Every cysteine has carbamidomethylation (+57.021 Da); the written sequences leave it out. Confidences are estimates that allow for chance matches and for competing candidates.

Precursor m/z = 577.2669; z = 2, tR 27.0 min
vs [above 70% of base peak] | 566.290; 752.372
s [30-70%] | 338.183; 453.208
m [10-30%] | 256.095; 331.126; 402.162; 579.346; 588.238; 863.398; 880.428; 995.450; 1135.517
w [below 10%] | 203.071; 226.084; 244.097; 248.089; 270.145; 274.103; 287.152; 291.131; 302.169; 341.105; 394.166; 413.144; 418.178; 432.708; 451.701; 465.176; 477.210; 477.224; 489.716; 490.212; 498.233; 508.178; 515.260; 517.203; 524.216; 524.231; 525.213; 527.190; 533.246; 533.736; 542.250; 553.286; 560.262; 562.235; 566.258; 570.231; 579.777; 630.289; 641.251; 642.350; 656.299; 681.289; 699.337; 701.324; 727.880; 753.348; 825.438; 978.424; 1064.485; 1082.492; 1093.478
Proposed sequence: ASDQWIDYR (very high)
Precursor error: -0.6 ppm
Share of listed intensity explained: 70%
Bond coverage: 7 of 8
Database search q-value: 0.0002
Organism: Caulobacter vibrioides
Observed mass: 1152.519 Da
Residues whose order the peaks leave open: Y8-R9
Assignments: 256.095: b3-H2O, 274.103: b3, 331.126: internal-SDQ, 338.183: y2, 402.162: b4, 453.208: y3, 489.716: y7-NH3 2+, 498.233: y7 2+, 517.203: internal-SDQW, 566.290: y4, 570.231: b5-H2O, 588.238: b5, 701.324: b6, 752.372: y5, 863.398: y6-NH3, 880.428: y6, 978.424: y7-NH3, 995.450: y7, 1064.485: y8-H2O, 1082.492: y8

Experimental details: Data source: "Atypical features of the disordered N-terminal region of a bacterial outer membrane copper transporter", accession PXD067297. Organism: Caulobacter vibrioides NA1000. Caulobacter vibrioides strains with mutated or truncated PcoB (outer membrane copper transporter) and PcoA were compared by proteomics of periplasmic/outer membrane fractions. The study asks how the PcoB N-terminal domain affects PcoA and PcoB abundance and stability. enzyme=trypsin. Spectrometer: timsTOF Pro.